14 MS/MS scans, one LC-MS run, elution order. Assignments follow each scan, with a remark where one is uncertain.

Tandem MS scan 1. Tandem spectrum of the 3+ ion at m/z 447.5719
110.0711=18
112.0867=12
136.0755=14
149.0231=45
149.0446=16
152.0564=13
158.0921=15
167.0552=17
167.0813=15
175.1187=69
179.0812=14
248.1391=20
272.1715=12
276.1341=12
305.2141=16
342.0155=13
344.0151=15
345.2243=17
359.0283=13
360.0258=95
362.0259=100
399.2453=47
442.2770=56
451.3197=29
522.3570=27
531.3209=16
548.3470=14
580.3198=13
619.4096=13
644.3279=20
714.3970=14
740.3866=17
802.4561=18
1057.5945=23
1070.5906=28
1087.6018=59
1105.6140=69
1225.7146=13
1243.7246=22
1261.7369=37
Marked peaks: 175.1187 y1 +R, 345.2243 y3 +AV, 442.2770 y4 +P, 548.3470 b2 +[+304.2071]-SR, 158.0921 y1-NH3, 531.3209 b2-NH3, 112.0867 R-NH3 immonium, 305.2141 whole tag
What it could be:
- [+304.2071]-SRPSS[+79.9663]PAVR: 85%
- [+304.2071]-SRPS[+79.9663]SPAVR: 15%
The doubt is over which residue is modified.
Elemental formula: C47[13C]7H95N16[15N]2O19P; Theoretical neutral mass: 1339.6934 Da; Precursor neutral mass: 1339.694 Da; Order not fixed by the main ion series: S1-R2, P3-S5, A7-V8

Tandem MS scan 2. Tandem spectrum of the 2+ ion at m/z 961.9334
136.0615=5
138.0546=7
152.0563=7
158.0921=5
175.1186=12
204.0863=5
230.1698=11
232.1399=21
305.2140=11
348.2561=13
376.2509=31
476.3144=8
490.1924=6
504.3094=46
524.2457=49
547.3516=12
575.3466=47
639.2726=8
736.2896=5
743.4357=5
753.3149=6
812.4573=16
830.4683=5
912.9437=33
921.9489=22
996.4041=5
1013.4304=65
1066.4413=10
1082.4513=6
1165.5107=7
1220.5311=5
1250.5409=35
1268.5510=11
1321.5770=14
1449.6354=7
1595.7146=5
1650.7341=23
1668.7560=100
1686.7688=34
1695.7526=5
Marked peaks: 175.1186 y1 +R, 232.1399 y2 +G, 524.2457 y4 +YE, 639.2726 y5 +D, 753.3149 y6 +N, 1013.4304 y8 +PY, 376.2509 b1 +[+304.2071]-A, 504.3094 b2 +Q, 575.3466 b3 +A, 743.4357 b5 +PA, 158.0921 y1-NH3, 736.2896 y6-NH3, 996.4041 y8-NH3, 1082.4513 y9-H3PO4, 1250.5409 y11-H3PO4, 1321.5770 y12-H3PO4, 1449.6354 y13-H3PO4, 812.4573 b6-H3PO4, 348.2561 a1, 476.3144 a2, 547.3516 a3, 912.9437 precursor-H3PO4²⁺, 490.1924 int(PYND), 305.2140 whole tag
What it could be:
- [+304.2071]-AQAPAS[+79.9663]PYNDYEGR: 99%
Elemental formula: C74[13C]7H121N20[15N]2O30P; Theoretical neutral mass: 1921.8532 Da; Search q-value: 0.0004; Precursor neutral mass: 1921.852 Da; Order not fixed by the main ion series: P4-A5, P7-Y8, Y11-E12

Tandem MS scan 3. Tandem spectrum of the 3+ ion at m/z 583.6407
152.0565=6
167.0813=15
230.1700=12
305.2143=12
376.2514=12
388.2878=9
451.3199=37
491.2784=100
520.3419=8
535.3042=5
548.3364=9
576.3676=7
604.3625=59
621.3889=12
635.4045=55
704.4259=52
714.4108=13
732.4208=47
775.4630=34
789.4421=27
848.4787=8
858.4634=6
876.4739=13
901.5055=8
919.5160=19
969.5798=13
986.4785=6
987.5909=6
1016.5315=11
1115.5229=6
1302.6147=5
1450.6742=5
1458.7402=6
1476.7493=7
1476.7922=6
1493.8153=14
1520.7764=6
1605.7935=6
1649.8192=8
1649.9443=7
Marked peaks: 451.3199 y1 +K[+304.2071], 635.4045 y3 +PS, 376.2514 b1 +[+304.2071]-A, 491.2784 b2 +D, 604.3625 b3 +L, 732.4208 b4 +Q, 789.4421 b5 +G, 876.4739 b6 +S, 520.3419 y2-H2O, 704.4259 y4-H3PO4, 775.4630 y5-H3PO4, 919.5160 y7-H3PO4, 714.4108 b4-H2O, 858.4634 b6-H2O, 1016.5315 b8-H3PO4, 576.3676 a3, 848.4787 a6, 305.2143 whole tag
What it could be:
- [+304.2071]-ADLQGSAS[+79.9663]PSK[+304.2071]: 98%
Elemental formula: C59[13C]14H124N15[15N]4O27P; Theoretical neutral mass: 1747.9003 Da; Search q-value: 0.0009; Precursor neutral mass: 1747.900 Da; Order not fixed by the main ion series: A7-S8, P9-S10

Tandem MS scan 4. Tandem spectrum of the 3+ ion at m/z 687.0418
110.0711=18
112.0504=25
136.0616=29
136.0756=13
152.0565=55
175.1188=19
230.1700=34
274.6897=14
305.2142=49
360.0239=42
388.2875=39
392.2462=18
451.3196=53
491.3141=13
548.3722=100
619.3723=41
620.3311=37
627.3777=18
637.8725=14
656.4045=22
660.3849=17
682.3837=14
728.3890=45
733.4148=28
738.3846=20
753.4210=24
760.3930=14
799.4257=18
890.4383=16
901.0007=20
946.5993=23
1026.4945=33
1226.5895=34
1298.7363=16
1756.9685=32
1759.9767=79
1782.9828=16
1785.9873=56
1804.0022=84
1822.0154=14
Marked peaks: 451.3196 y1 +K[+304.2071], 548.3722 y2 +P, 274.6897 y2²⁺, 946.5993 y5 +ERI, 392.2462 b1 +[+304.2071]-S, 491.3141 b2 +V, 619.3723 b3 +Q, 305.2142 whole tag
What it could be:
- [+304.2071]-SVQPTS[+79.9663]EERIPK[+304.2071]: 60%
- [+304.2071]-SVQPT[+79.9663]SEERIPK[+304.2071]: 40%
The doubt is over which residue is modified.
Precursor neutral mass: 2058.104 Da

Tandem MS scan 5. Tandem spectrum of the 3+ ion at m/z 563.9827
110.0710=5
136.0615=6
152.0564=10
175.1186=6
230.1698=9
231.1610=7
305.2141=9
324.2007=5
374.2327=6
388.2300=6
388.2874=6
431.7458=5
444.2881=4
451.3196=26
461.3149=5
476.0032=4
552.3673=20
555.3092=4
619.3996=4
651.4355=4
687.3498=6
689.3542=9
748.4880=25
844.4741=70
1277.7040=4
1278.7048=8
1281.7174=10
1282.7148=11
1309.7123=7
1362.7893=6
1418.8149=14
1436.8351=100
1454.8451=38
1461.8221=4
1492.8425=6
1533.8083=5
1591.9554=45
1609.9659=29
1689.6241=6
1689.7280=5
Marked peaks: 451.3196 y1 +K[+304.2071], 552.3673 y2 +T, 651.4355 y3 +V, 748.4880 y4 +P, 461.3149 b1 +[+304.2071]-R, 231.1610 b1²⁺, 324.2007 b2²⁺ +W, 388.2300 b3²⁺ +Q, 844.4741 b4-H3PO4, 619.3996 a2, 305.2141 whole tag
What it could be:
- [+304.2071]-RWQS[+79.9663]PVTK[+304.2071]: 99%
Elemental formula: C61[13C]14H123N16[15N]4O21P; Theoretical neutral mass: 1688.9260 Da; Precursor neutral mass: 1688.926 Da; Order not fixed by the main ion series: none

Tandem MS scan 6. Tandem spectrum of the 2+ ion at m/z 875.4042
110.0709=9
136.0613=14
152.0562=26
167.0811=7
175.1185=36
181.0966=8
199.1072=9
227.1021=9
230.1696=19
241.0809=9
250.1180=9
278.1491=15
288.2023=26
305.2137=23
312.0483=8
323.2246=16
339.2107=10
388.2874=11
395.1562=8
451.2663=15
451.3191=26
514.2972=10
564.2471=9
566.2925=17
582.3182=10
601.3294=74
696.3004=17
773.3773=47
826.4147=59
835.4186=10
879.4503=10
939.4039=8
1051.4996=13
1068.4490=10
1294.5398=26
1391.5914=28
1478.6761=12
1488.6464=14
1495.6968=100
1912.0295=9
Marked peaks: 175.1185 y1 +R, 288.2023 y2 +L, 514.2972 y4 +PE, 601.3294 y5 +S, 773.3773 y7 +GD, 582.3182 b3 +[+304.2071]-GGY, 879.4503 b6-H3PO4, 1051.4996 b8-H3PO4, 826.4147 precursor-H3PO4²⁺, 305.2137 whole tag
What it could be:
- [+304.2071]-GGYLS[+79.9663]DGDSPELR: 99%
Elemental formula: C65[13C]7H114N17[15N]2O29P; Theoretical neutral mass: 1748.7943 Da; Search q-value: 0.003; Precursor neutral mass: 1748.794 Da; Order not fixed by the main ion series: G1-Y3, L4-D6, G7-D8, P10-E11

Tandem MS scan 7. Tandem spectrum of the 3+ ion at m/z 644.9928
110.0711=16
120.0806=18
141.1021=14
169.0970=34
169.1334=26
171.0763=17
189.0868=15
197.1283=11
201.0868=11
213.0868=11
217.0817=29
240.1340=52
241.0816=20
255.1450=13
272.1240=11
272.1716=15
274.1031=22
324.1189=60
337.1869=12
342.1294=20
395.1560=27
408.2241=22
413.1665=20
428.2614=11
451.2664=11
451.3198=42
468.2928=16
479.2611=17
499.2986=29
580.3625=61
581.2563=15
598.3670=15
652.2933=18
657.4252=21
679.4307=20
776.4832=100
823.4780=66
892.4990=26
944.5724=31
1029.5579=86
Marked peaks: 451.3198 y1 +K[+304.2071], 580.3625 y2 +E, 679.4307 y3 +V, 776.4832 y4 +P, 944.5724 y6 +PA, 499.2986 y7-H2O²⁺, 241.0816 b2-H3PO4, 342.1294 b3-H3PO4, 413.1665 b4-H3PO4, 581.2563 b6-H3PO4, 652.2933 b7-H3PO4, 240.1340 int(APA), 337.1869 int(PAAP), 408.2241 int(PAAPA), 479.2611 int(PAAPAA)
What it could be:
- [+42.0106]-S[+79.9663]ETAPAAPAAPAPVEK[+304.2071]: 65%
- [+42.0106]-SET[+79.9663]APAAPAAPAPVEK[+304.2071]: 30%
The doubt is over which residue is modified.
Precursor neutral mass: 1931.957 Da

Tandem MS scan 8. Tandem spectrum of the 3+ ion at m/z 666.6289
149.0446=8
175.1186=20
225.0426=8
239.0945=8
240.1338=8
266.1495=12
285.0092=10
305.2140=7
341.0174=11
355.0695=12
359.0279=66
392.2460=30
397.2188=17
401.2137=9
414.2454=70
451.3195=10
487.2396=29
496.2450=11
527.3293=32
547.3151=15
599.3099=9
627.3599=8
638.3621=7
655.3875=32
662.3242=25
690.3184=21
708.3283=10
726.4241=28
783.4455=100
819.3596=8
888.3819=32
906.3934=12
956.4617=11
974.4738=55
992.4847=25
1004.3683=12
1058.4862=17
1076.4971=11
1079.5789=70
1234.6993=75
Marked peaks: 175.1186 y1 +R, 414.2454 y4 +PAA, 527.3293 y5 +L, 655.3875 y6 +Q, 726.4241 y7 +A, 783.4455 y8 +G, 392.2460 b1 +[+304.2071]-S, 397.2188 y4-NH3, 638.3621 y6-NH3, 708.3283 b4-H3PO4, 1004.3683 b6-H3PO4, 240.1338 int(PAA), 305.2140 whole tag
What it could be:
- [+304.2071]-SS[+79.9663]SC[+57.0215]ES[+79.9663]LGAQLPAAR: 50%
- [+304.2071]-SSS[+79.9663]C[+57.0215]ES[+79.9663]LGAQLPAAR: 45%
The doubt is over which residue is modified.
Precursor neutral mass: 1996.865 Da

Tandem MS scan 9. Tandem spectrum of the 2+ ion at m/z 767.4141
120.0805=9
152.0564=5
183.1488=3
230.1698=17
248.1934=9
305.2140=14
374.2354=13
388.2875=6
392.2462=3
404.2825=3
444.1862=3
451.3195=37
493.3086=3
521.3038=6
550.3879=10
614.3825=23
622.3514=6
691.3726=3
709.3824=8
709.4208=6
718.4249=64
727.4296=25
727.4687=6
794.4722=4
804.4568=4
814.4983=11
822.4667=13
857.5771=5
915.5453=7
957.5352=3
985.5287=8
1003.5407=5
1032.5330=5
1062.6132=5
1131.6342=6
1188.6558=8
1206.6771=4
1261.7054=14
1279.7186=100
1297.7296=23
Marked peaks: 451.3195 y1 +K[+304.2071], 614.3825 y2 +Y, 727.4687 y3 +L, 814.4983 y4 +S, 915.5453 y5 +T, 1062.6132 y6 +F, 521.3038 b2-H3PO4, 622.3514 b3-H3PO4, 709.3824 b4-H3PO4, 822.4667 b5-H3PO4, 985.5287 b6-H3PO4, 718.4249 precursor-H3PO4²⁺, 120.0805 F immonium, 305.2140 whole tag
What it could be:
- [+304.2071]-S[+79.9663]FTSLYK[+304.2071]: 99%
Elemental formula: C56[13C]14H111N10[15N]4O21P; Theoretical neutral mass: 1532.8137 Da; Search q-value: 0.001; Precursor neutral mass: 1532.814 Da; Order not fixed by the main ion series: none

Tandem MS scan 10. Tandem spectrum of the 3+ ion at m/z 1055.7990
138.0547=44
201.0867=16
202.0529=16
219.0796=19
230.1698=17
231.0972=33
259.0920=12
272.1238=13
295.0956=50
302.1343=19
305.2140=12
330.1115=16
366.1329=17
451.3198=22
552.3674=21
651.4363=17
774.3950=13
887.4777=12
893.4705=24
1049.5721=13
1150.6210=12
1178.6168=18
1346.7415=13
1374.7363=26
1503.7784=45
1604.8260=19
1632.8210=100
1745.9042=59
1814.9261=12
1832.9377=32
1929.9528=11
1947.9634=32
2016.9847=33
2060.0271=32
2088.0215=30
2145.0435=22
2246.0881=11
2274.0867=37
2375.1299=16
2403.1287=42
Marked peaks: 295.0956 y2 +M[+15.9949]E, 366.1329 y3 +A, 893.4705 b5, 1049.5721 b6 +R, 1178.6168 b7 +E, 1374.7363 b9 +PV, 1503.7784 b10 +E, 1632.8210 b11 +E, 1745.9042 b12 +L, 1832.9377 b13 +S, 1947.9634 b14 +D, 231.0972 y2-CH4SO, 302.1343 y3-CH4SO, 1814.9261 b13-H2O, 1929.9528 b14-H2O, 2016.9847 b15-H3PO4, 2088.0215 b16-H3PO4, 2145.0435 b17-H3PO4, 2274.0867 b18-H3PO4, 2403.1287 b19-H3PO4, 1150.6210 a7, 1346.7415 a9, 1604.8260 a11, 201.0867 int(AE), 219.0796 int(AM[+15.9949]), 259.0920 int(EE), 272.1238 int(AEA), 305.2140 whole tag
What it could be:
- [+304.2071]-SC[+57.0215]LLDREPVEELSDS[+79.9663]AGEEVAEAM[+15.9949]E: 90%
- [+304.2071]-SC[+57.0215]LLDREPVEELS[+79.9663]DSAGEEVAEAM[+15.9949]E: 10%
The doubt is over which residue is modified.
Elemental formula: C120[13C]7H207N30[15N]2O55PS2; Theoretical neutral mass: 3164.3739 Da; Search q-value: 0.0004; Precursor neutral mass: 3164.375 Da; Order not fixed by the main ion series: S1-D5, P8-V9, S15-E22, M24-E25

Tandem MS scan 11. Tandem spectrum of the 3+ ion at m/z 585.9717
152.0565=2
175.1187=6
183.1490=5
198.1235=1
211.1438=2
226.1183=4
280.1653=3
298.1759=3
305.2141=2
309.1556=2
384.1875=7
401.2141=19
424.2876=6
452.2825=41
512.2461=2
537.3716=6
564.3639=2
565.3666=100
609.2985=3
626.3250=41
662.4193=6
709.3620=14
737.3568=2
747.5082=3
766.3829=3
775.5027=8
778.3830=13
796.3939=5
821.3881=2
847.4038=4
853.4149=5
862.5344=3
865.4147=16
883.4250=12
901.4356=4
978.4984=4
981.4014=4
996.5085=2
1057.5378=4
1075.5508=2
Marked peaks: 175.1187 y1 +R, 401.2141 y3 +PE, 626.3250 y5 +PQ, 981.4014 y8 +SST[+79.9663], 452.2825 b1 +[+304.2071]-F, 565.3666 b2 +L, 662.4193 b3 +P, 775.5027 b4 +I, 862.5344 b5 +S, 384.1875 y3-NH3, 512.2461 y4-NH3, 609.2985 y5-NH3, 709.3620 y6-H3PO4, 796.3939 y7-H3PO4, 883.4250 y8-H3PO4, 996.5085 y9-H3PO4, 424.2876 a1, 537.3716 a2, 747.5082 a4, 183.1490 int(LP-CO), 198.1235 int(PQ-CO), 211.1438 int(LP), 226.1183 int(PQ), 280.1653 int(PIS-H2O), 298.1759 int(PIS), 305.2141 whole tag
What it could be:
- [+304.2071]-FLPISST[+79.9663]PQPER: 95%
- [+304.2071]-FLPISS[+79.9663]TPQPER: 5%
The doubt is over which residue is modified.
Elemental formula: C70[13C]7H124N17[15N]2O25P; Theoretical neutral mass: 1754.8929 Da; Precursor neutral mass: 1754.893 Da; Order not fixed by the main ion series: S6-T7, P8-Q9, P10-E11

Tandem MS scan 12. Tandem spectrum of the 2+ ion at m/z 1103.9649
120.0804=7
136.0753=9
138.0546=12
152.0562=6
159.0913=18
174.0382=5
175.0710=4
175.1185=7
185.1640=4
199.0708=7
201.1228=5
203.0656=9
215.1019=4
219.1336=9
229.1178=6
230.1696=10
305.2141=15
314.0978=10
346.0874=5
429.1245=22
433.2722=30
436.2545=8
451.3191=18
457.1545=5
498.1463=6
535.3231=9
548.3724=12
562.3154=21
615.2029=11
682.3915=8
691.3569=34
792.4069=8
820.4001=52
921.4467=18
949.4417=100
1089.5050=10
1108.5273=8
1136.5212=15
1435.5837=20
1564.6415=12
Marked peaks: 219.1336 y2 +SL, 433.2722 b1 +[+304.2071]-Q, 562.3154 b2 +E, 691.3569 b3 +E, 820.4001 b4 +E, 949.4417 b5 +E, 201.1228 y2-H2O, 792.4069 a4, 921.4467 a5, 175.0710 int(DS-CO), 203.0656 int(DS), 215.1019 int(VD), 229.1178 int(DL), 346.0874 int(DDD), 159.0913 W immonium, 305.2141 whole tag
What it could be:
- [+304.2071]-QEEEEWT[+79.9663]DDDLVDSL: 55%
- [+304.2071]-QEEEEWTDDDLVDS[+79.9663]L: 35%
The doubt is over which residue is modified.
Precursor neutral mass: 2205.915 Da

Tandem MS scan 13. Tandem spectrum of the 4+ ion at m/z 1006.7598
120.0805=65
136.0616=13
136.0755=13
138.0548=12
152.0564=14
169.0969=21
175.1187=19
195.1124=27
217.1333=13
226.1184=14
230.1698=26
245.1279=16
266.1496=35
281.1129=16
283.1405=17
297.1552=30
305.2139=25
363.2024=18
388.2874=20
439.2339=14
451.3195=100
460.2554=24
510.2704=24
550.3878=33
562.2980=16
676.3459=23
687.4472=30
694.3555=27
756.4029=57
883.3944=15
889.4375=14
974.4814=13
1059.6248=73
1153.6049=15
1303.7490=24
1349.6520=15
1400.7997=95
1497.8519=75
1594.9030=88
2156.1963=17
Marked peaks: 451.3195 y1 +K[+304.2071], 550.3878 y2 +V, 687.4472 y3 +H, 1059.6248 y6 +PQF, 1303.7490 y8 +PF, 1400.7997 y9 +P, 1497.8519 y10 +P, 1594.9030 y11 +P, 2156.1963 y17, 883.3944 b9-H3PO4, 169.0969 int(PA), 195.1124 int(PP), 217.1333 int(PF-CO), 226.1184 int(QP), 245.1279 int(PF), 266.1496 int(PPA), 283.1405 int(PGQ), 297.1552 int(PAQ), 363.2024 int(PPAP), 439.2339 int(PPPF), 460.2554 int(PPPPA), 510.2704 int(PPAPF), 562.2980 int(PPAPAQ), 120.0805 F immonium, 305.2139 whole tag
What it could be:
- [+42.0106]-MLSGS[+79.9663]PGQTPPAPFPSPPPPAPAQPPPPFPQFHVK[+304.2071]: 50%
- [+42.0106]-MLSGSPGQT[+79.9663]PPAPFPSPPPPAPAQPPPPFPQFHVK[+304.2071]: 15%
- [+42.0106]-MLSGSPGQTPPAPFPS[+79.9663]PPPPAPAQPPPPFPQFHVK[+304.2071]: 15%
- [+42.0106]-MLS[+79.9663]GSPGQTPPAPFPSPPPPAPAQPPPPFPQFHVK[+304.2071]: 10%
The doubt is over which residue is modified.
Precursor neutral mass: 4023.010 Da

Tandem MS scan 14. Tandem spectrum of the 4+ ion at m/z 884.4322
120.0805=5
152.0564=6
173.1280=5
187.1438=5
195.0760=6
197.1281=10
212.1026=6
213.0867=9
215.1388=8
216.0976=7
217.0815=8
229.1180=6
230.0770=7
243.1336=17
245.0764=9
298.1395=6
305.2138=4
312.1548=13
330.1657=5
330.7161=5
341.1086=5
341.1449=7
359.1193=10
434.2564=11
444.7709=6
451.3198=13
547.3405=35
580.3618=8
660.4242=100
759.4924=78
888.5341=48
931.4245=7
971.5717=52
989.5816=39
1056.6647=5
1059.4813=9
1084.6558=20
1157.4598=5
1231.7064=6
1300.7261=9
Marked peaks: 434.2564 b1 +[+304.2071]-E, 547.3405 b2 +L, 660.4242 b3 +L, 759.4924 b4 +V, 888.5341 b5 +E, 989.5816 b6 +T, 1231.7064 b8 +LE, 243.1336 y2-H2O, 971.5717 b6-H2O, 1084.6558 b7-H2O, 1300.7261 b9-H2O, 187.1438 int(TL-CO), 197.1281 int(TL-H2O), 212.1026 int(PN), 215.1388 int(TL), 217.0815 int(ES), 229.1180 int(VE), 230.0770 int(ND), 245.0764 int(DE), 312.1548 int(VET-H2O), 330.1657 int(VET), 341.1086 int(END-H2O), 341.1449 int(PNE), 359.1193 int(END), 305.2138 whole tag
What it could be:
- [+304.2071]-ELLVETLESLNT[+79.9663]PNEAEAHSIQLENDEI: 45%
- [+304.2071]-ELLVETLES[+79.9663]LNTPNEAEAHSIQLENDEI: 25%
- [+304.2071]-ELLVETLESLNTPNEAEAHS[+79.9663]IQLENDEI: 20%
The doubt is over which residue is modified.
Precursor neutral mass: 3533.700 Da

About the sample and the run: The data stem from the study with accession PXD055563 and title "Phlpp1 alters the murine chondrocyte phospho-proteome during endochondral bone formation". Species of origin: Mus musculus. Conditions of this sample: material: chondrocytes; extract: phosphopeptide enriched (Fe-NTA); fraction: 07. Protease for the digest: trypsin. Instrument = Orbitrap Fusion Lumos.